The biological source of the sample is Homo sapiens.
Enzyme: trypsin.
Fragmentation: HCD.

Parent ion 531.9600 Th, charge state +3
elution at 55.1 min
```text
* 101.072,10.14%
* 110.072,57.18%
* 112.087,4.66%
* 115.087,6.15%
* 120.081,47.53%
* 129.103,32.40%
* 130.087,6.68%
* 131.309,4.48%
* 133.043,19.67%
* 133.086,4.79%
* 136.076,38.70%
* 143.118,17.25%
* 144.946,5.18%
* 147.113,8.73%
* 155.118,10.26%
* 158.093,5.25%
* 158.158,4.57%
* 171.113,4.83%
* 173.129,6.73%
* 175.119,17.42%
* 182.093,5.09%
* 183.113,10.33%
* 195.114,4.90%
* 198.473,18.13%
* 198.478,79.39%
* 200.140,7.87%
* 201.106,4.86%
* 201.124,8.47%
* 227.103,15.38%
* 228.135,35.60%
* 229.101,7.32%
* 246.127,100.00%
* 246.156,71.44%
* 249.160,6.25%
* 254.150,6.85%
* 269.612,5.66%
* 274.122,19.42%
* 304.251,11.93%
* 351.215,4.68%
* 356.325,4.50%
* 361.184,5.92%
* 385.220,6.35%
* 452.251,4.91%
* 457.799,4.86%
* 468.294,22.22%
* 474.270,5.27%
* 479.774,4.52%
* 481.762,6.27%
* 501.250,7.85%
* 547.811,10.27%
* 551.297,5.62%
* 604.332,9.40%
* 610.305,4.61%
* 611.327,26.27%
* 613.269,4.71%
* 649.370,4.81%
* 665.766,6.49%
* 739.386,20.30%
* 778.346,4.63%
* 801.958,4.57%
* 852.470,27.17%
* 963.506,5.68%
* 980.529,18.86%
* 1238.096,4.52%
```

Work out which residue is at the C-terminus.
The residue is arginine (R).

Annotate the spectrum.
y(1) = 175.119, y(2) = 246.156, y(3) = 361.184, y(4) = 474.270, y(5) = 611.327, y(6) = 739.386, y(7) = 852.470, y(8) = 980.529, y(10)++ = 604.332, b(2) = 274.122, b(4) = 501.250, y(1)-NH3 = 158.093, y(8)-NH3 = 963.506, y(8)-H2O++ = 481.762, a(1) = 133.043, a(2) = 246.127, internal LN-CO = 200.140, internal LN = 228.135, imm. Q = 101.072, imm. H = 110.072, imm. R-NH3 = 112.087

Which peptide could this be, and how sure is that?
C[Carbamidomethyl]LLNLQIQHIDAR (99%)

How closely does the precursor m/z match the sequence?
The mass error is +7.8 ppm, as the calculated m/z is 531.9558.